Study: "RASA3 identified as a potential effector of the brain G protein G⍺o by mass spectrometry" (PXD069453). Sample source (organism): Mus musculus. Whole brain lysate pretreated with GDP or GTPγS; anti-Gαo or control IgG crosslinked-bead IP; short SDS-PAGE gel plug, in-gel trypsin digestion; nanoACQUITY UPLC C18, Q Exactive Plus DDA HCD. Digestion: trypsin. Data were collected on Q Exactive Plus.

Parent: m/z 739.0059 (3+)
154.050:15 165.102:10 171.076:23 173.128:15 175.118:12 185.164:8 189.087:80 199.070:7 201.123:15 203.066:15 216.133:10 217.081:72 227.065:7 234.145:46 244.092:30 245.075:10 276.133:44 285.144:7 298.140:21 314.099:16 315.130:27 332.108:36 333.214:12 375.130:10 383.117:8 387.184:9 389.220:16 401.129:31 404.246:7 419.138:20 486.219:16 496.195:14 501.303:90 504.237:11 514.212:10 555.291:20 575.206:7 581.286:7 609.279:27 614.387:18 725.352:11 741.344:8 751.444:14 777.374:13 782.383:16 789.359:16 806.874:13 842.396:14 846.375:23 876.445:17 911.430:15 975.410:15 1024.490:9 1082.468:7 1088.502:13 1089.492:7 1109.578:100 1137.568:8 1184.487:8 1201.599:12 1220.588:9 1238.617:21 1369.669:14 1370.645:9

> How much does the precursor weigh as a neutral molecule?
2213.996 Da, where the mass equals 3 times (m/z − 1.00728).

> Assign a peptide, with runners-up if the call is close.
SEDSLADQMEPTC(+57.02)HLPAVSK (very strong)

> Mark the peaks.
internal SL-CO	173.128
a2	189.087
b2-H2O	199.070
internal SL	201.123
internal DS	203.066
y2-H2O	216.133
b2	217.081
internal ED-H2O	227.065
y2	234.145
internal DQ	244.092
internal ED	245.075
b3-H2O	314.099
internal ADQ	315.130
b3	332.108
y3	333.214
internal DQM	375.130
internal DSLA	387.184
b4-H2O	401.129
y4	404.246
b4	419.138
internal PTC(+57.02)H	496.195
y5	501.303
b5-H2O	514.212
y10++	555.291
internal PTC(+57.02)HL	609.279
y6	614.387
y7	751.444
y14++	806.874
y15++	842.396
y10	1109.578
y11	1238.617
y12	1369.669

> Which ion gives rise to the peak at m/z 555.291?
At m/z 555.291: y10++, corresponding to the last 10 residues (PTCHLPAVSK), charge 2+.

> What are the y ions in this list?
y2, y3, y4, y5, y6, y7, y10, y11, y12, y14 and y15.